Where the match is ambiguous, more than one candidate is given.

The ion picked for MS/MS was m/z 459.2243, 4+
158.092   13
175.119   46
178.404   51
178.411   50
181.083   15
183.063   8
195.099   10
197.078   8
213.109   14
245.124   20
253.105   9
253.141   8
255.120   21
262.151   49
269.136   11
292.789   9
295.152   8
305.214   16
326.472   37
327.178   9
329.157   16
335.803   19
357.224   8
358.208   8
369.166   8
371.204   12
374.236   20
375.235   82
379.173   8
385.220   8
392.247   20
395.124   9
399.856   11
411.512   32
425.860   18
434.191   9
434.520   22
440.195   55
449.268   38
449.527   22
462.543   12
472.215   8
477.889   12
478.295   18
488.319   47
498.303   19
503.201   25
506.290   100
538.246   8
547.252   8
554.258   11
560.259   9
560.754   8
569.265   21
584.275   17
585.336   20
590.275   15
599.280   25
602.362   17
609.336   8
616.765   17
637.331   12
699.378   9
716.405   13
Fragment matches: 175.119 y1, 262.151 y2, 375.235 y3, 488.319 y4, 602.362 y5, 716.405 y6, 599.280 y10(2+), 392.247 b1, 449.268 b2, 506.290 b3, 637.331 b4, 158.092 y1-NH3, 245.124 y2-NH3, 357.224 y3-H2O, 358.208 y3-NH3, 585.336 y5-NH3, 699.378 y6-NH3, 547.252 y9-NH3(2+), 590.275 y10-H2O(2+), 478.295 a3, 609.336 a4, 395.124 internal NE[Cation:Ca]L, 305.214 intact tag
What it could be:
1. [TMTpro]-SGGMSNELNNIISR with a calcium ion in place of two protons (+37.947 Da) (unlocalised) - 90%
Source protein: ATP-citrate synthase (ACLY, P53396)

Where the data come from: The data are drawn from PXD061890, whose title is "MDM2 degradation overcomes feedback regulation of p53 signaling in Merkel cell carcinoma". Source organism: Homo sapiens. enzyme=trypsin. Tandem mass spectra were obtained on Orbitrap Fusion Lumos by means of HCD fragmentation.